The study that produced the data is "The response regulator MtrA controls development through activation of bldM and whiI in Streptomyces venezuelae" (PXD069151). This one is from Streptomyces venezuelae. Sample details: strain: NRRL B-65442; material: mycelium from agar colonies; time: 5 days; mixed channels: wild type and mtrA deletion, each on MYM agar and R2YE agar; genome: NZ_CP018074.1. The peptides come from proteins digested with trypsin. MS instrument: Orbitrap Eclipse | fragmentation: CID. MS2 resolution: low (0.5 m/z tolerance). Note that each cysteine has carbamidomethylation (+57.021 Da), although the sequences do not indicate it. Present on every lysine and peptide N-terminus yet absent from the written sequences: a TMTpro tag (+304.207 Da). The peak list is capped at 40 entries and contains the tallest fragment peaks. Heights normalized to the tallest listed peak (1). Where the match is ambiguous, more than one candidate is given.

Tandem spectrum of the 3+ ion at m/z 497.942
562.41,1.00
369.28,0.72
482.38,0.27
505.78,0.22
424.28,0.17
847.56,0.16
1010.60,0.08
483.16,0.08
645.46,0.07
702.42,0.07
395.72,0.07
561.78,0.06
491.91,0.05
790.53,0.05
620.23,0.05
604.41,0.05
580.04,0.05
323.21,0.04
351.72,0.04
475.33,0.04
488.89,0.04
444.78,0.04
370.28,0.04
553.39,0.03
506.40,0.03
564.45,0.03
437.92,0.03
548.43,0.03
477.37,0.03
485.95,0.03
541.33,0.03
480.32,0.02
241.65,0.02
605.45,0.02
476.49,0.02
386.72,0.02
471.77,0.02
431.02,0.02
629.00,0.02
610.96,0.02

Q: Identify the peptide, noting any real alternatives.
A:
1. AVEGEGYIPPR: 99%

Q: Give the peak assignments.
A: {"369.28": "y3 +PPR", "482.38": "y4 +I", "645.46": "y5 +Y", "323.21": "y5++", "702.42": "y6 +G", "351.72": "y6++", "444.78": "y8++ +GE", "475.33": "b2 +AV", "604.41": "b3 +E", "790.53": "b5 +GE", "847.56": "b6 +G", "424.28": "b6++", "1010.60": "b7 +Y", "505.78": "b7++", "562.41": "b8++ +I", "553.39": "b8-H2O++", "370.28": "y3 isotope", "605.45": "b3 isotope"}

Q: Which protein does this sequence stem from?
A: ABC transporter substrate-binding protein (DEJ46_10695, A0A5P2B245), residues 353 to 363.